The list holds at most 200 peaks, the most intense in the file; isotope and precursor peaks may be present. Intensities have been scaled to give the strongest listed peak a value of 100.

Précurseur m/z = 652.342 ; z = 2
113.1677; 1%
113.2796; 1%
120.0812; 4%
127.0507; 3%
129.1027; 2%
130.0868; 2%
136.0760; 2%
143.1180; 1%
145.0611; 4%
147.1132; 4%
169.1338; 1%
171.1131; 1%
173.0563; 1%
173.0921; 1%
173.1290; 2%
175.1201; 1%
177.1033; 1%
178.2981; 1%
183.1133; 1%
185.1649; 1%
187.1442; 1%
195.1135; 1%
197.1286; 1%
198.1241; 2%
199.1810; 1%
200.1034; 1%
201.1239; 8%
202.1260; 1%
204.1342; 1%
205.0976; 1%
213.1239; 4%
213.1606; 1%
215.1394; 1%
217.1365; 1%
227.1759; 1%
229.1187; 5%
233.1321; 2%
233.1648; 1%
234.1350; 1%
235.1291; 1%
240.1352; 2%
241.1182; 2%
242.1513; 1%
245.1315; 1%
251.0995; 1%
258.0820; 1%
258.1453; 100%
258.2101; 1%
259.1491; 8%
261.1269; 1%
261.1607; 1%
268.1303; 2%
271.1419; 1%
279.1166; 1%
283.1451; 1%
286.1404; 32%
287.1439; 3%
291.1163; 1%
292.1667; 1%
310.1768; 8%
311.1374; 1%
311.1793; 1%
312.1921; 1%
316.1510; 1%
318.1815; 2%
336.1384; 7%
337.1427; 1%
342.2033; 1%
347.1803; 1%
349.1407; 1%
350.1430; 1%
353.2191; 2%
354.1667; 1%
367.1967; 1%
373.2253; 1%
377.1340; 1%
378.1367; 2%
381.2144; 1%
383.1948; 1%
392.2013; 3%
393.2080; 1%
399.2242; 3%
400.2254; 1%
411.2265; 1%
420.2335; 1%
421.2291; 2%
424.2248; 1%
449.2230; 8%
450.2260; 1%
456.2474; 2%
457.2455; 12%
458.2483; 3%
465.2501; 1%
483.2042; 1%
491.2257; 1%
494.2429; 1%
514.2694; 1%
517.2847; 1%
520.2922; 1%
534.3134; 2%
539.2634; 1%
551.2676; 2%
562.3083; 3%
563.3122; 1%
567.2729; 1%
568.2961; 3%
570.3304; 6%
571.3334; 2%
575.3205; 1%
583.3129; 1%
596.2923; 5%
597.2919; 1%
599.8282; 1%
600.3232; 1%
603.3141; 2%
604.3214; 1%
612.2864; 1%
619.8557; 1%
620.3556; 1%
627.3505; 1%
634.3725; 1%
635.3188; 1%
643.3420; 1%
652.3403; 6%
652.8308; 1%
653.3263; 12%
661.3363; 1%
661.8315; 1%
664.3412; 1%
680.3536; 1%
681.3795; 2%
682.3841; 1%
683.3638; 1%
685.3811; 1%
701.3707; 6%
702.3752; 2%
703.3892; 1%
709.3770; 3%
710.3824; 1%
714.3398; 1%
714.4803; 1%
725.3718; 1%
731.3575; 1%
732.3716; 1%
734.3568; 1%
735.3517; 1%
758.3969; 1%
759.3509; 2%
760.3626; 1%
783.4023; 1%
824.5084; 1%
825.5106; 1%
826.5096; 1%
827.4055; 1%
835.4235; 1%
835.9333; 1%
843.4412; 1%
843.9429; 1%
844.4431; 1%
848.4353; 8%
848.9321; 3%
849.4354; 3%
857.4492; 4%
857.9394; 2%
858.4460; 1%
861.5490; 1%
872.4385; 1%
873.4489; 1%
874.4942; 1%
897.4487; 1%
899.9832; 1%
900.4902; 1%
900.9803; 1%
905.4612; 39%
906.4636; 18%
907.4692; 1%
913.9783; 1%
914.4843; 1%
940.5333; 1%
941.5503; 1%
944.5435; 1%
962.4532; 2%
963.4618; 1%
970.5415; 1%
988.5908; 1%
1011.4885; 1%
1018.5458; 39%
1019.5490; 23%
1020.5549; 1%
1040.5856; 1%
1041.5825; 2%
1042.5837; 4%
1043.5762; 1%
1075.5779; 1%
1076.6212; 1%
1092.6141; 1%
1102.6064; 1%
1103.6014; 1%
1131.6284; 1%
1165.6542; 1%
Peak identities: y1 +K (147.1132); y2 +Y (310.1768); y3 +F (457.2455); y4 +L (570.3304); y5 +M (701.3707); y6 +F (848.4353); y7 +G (905.4612); y8 +L (1018.5458); y9 +L (1131.6284); b2 +D(cam)L (286.1404); b3 +L (399.2242); b4 +G (456.2474); b5 +F (603.3141); b6 +M (734.3568); y1-H2O (129.1027); y1-NH3 (130.0868); y2-H2O (292.1667); b2-H2O (268.1303); b3-H2O (381.2144); a1 (145.0611); a2 (258.1453); a5 (575.3205); prec-H2O(2+) (643.3420); prec(2+) (652.3403); int. LG-CO (143.1180); int. LG (171.1131); int. GF-CO (177.1033); int. LL-CO (199.1810); int. GF (205.0976); int. ML-CO (217.1365); int. LL (227.1759); int. LF-CO (233.1648); int. ML (245.1315); int. LF (261.1607); int. FM (279.1166); int. FY-CO (283.1451); int. FY (311.1374); int. LGF (318.1815); int. GFM (336.1384); int. FML (392.2013); int. LFY (424.2248); int. LGFM (449.2230); imm. F (120.0812); imm. Y (136.0760); a2+i (259.1491); b2+i (287.1439); y2+i (311.1793); int. GFM+i (337.1427); int. FML+i (393.2080); b3+i (400.2254); int. LGFM+i (450.2260); y3+i (458.2483); y4+i (571.3334); b5+i (604.3214); y5+i (702.3752); y6+i (849.4354); y7+i (906.4636); y7+2i (907.4692); y8+i (1019.5490); y8+2i (1020.5549)
Candidate peptides:
1. D(cam)LLGFMLFYK	low, 50%
2. (cam)-DLLGFMLFYK	low, 40%
Taxon: Homo sapiens

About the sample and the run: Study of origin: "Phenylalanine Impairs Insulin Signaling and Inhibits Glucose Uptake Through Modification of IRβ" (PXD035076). This one is from Homo sapiens. Experimental condition: strain: HepG2; material: cells; genotype: ectopic expression of FLAG-tagged insulin receptor; extract: anti-FLAG immunoprecipitation of insulin receptor, on-bead trypsin digest. Cleaved with trypsin. MS2 spectra: HCD, acquired on Orbitrap Fusion Lumos.